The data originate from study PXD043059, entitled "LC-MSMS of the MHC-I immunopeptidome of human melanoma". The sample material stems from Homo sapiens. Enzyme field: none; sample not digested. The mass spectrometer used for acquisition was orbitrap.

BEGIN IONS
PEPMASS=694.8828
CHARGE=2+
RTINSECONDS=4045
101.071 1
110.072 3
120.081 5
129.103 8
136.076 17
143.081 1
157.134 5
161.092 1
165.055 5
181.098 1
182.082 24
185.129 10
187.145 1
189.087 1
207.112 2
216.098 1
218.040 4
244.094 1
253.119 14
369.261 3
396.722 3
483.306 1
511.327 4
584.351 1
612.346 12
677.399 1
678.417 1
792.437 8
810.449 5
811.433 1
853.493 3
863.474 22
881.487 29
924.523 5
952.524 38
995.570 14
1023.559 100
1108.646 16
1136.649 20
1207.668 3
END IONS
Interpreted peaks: 182.082 [y1], 253.119 [y2], 369.261 [b3], 483.306 [b4], 612.346 [b5], 810.449 [b7], 881.487 [b8], 952.524 [b9], 1023.559 [b10], 1136.649 [b11], 792.437 [b7-H2O], 396.722 [b7-H2O²⁺], 863.474 [b8-H2O], 584.351 [a5], 853.493 [a8], 924.523 [a9], 995.570 [a10], 1108.646 [a11], 143.081 [int AA], 157.134 [int AL-CO], 185.129 [int AL], 216.098 [int NE-CO], 244.094 [int NE], 136.076 [immonium Y]
Proposed sequence: RVINEPTAAALAY
Estimated confidence: near certain, 99%
Modified residues: none; Formula: C62H101N17O19; Calculated mass: 1387.7460 Da; Precursor mass error: +3.7 ppm; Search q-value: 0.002; Organism: Homo sapiens; Neutral mass: 1387.751 Da; Order taken from the database: R1-I3, P6-T7